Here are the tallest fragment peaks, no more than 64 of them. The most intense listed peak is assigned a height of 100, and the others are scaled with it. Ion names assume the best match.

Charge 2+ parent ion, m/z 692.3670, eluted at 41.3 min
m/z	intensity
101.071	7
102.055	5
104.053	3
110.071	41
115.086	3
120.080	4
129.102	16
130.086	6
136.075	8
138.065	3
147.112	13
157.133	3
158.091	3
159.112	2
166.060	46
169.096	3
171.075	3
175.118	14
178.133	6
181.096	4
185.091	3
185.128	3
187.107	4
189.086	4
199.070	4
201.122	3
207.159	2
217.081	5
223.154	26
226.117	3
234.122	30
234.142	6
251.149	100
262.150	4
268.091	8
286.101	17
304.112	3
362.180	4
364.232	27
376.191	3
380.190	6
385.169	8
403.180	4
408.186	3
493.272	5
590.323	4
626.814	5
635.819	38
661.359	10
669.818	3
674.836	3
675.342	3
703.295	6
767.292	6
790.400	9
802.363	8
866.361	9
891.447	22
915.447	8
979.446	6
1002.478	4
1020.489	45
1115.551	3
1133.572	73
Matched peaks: 175.118 [y1+ +R], 262.150 [y2+ +S], 590.323 [y5+ +TNI], 661.359 [y6+ +A], 790.400 [y7+ +E], 891.447 [y8+ +T], 1020.489 [y9+ +E], 1133.572 [y10+ +L], 635.819 [y11++ +H], 251.149 [b2+ +IH], 364.232 [b3+ +L], 493.272 [b4+ +E], 362.180 [b6++ +TE], 158.091 [y1-NH3+], 1002.478 [y9-H2O+], 626.814 [y11-H2O++], 223.154 [a2+], 201.122 [internal IS], 380.190 [internal HLE], 102.055 [E immonium], 110.071 [H immonium]
Possible peptides: {"IHLETEATNISR": "99%"}
Mods: none | Precursor error: +2.9 ppm | Explained intensity: 61% | Bonds covered: 9 of 11 | From protein: Envoplakin-like (LOC115575925, A0A671TZM8) | Organism: Sparus aurata | Precursor neutral mass: 1382.719 Da
Further peaks fit a co-eluting peptide: DTSVIVEM[Oxidation]DNSR [z=2] - 217.081 [b2+], 304.112 [b3+], 376.191 [y3+], 403.180 [b4+], 767.292 [y6+], 866.361 [y7+], 979.446 [y8+]

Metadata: The specimen is from Sparus aurata. The sample: material: skin mucus; treatment: hypoxia. Peptides were produced with trypsin as the protease. MS used: Q Exactive.